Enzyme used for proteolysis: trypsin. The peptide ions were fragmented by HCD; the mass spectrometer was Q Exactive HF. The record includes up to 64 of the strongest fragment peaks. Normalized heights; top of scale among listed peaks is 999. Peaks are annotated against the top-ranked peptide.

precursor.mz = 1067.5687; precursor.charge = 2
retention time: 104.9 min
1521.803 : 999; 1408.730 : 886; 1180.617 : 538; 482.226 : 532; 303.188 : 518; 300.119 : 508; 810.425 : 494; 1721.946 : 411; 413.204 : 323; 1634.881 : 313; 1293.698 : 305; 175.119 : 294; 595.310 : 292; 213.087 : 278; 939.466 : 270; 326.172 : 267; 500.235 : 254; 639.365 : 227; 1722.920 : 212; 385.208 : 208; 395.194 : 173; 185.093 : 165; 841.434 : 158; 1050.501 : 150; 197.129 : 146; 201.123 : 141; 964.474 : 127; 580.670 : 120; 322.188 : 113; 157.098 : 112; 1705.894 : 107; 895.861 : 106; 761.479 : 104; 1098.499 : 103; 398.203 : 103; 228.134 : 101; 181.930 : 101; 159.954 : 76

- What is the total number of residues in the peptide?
  Peptide length = 19 residues.

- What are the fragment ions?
  175.119 is y1 +R, 322.188 is y2 +F, 639.365 is y5 +FGL, 810.425 is y7 +GN, 939.466 is y8 +E, 1180.617 is y10 +IQ, 1293.698 is y11 +L, 1408.730 is y12 +D, 1521.803 is y13 +L, 1634.881 is y14 +I, 1721.946 is y15 +S, 185.093 is b2 +SP, 300.119 is b3 +D, 413.204 is b4 +L, 500.235 is b5 +S, 841.434 is b8 +ILD, 1050.501 is y9-NH3, 395.194 is b4-H2O, 482.226 is b5-H2O, 595.310 is b6-H2O, 157.098 is a2, 385.208 is a4, 201.123 is int(LS), 213.087 is int(PD), 326.172 is int(PDL)

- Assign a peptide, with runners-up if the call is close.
  SPDLSILDLIQEGNFGLFR
Est. probability: 0.99

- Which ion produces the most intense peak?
  What appears at m/z 1521.803 is y13, namely the last 13 residues (LDLIQEGNFGLFR), charge 1+.

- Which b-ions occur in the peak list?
  b2, b3, b4, b5 and b8.